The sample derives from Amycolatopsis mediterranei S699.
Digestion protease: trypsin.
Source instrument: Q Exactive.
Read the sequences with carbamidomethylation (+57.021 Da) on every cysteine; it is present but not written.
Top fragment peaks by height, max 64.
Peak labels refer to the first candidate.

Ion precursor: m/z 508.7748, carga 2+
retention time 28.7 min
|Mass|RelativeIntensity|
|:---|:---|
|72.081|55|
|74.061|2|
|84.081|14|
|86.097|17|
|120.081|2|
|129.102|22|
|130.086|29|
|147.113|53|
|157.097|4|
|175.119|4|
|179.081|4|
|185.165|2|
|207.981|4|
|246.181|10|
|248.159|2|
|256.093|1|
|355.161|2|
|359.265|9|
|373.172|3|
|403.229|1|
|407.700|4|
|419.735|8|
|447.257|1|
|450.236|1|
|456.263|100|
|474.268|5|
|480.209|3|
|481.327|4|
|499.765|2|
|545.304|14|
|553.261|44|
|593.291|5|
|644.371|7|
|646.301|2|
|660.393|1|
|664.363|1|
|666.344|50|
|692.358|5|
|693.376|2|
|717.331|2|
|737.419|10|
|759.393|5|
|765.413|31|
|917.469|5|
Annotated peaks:
- 175.119: y1 +R
- 403.229: y3 +VE
- 474.268: y4 +A
- 545.304: y5 +A
- 644.371: y6 +V
- 759.393: y7 +D
- 917.469: y9 +GT
- 157.097: b2 +VG
- 373.172: b4 +TD
- 450.236: y9-H2O++
- 355.161: b4-H2O
- 129.102: a2
- 499.765: parent-H2O++
- 72.081: imm. V
- 74.061: imm. T
Best hit: VGTDVAAVER
Est. probability: 99%
Lower-ranked matches: none in contention
Formula: C42H73N13O16 | Error: +5.1 ppm | Explained intensity: 24% | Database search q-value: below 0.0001 | Source protein: 1-deoxy-D-xylulose-5-phosphate synthase (dxs, A0A9R0NV05) | Position in protein: 475-484 | Organism: Amycolatopsis mediterranei